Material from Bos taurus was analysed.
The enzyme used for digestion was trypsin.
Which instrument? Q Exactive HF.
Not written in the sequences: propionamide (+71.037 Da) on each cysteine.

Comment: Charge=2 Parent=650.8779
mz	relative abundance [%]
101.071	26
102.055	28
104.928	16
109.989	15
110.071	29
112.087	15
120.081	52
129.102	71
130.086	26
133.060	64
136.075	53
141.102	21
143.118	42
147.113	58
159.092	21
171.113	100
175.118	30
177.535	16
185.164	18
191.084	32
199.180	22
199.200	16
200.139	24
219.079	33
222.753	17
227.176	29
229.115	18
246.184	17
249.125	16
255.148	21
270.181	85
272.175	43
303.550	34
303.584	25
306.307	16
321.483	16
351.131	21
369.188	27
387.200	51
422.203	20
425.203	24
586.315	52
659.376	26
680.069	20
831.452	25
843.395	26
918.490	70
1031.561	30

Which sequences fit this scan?
1) AVVLSTAIQGDVK | 99%

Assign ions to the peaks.
y1	147.113
y2	246.184
y6	659.376
y8	831.452
y9	918.490
y10	1031.561
b2	171.113
b3	270.181
y1-H2O	129.102
y1-NH3	130.086
a2	143.118
Imm-Q	101.071